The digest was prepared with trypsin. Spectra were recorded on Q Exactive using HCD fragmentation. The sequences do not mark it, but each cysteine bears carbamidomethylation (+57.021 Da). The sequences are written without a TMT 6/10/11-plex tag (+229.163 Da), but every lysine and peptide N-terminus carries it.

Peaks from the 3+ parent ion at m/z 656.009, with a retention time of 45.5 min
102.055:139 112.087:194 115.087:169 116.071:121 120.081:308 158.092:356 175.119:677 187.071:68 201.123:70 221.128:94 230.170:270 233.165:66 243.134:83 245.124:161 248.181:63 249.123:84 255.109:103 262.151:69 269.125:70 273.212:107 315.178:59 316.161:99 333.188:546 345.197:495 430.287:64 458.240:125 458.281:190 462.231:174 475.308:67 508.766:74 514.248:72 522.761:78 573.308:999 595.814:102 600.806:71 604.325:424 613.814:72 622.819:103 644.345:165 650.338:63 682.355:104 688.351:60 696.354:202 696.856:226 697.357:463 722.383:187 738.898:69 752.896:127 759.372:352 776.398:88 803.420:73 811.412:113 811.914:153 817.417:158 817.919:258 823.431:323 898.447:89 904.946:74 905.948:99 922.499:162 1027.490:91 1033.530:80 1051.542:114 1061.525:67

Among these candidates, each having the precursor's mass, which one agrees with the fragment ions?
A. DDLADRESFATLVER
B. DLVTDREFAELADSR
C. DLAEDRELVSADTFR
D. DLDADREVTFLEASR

D = DLDADREVTFLEASR.

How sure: 99%
Annotation:
imm(E) 102.055
imm(R-17) 112.087
imm(F) 120.081
y1-17 158.092
y1 175.119
int DA 187.071
int VT 201.123
int TF-28 221.128
tag ion 230.170
int LE 243.134
y2-17 245.124
int TF 249.123
y2 262.151
y3-18 315.178
y3-17 316.161
y3 333.188
b1 345.197
a2 430.287
b6^2+ 458.240
b2 458.281
y4 462.231
b7-17^2+ 514.248
b7^2+ 522.761
b3 573.308
y10-17^2+ 595.814
y10^2+ 604.325
b9-18^2+ 613.814
b9^2+ 622.819
b4 644.345
prec-17^3+ 650.338
y12-18^2+ 688.351
b10^2+ 696.354
b10^2+ isotope 696.856
y12^2+ 697.357
y6 722.383
b11^2+ 752.896
b5 759.372
y14^2+ 811.412
y14^2+ isotope 811.914
b12^2+ 817.417
b12^2+ isotope 817.919
y7 823.431
b6-17 898.447
y8 922.499
b7-17 1027.490
y9-18 1033.530
y9 1051.542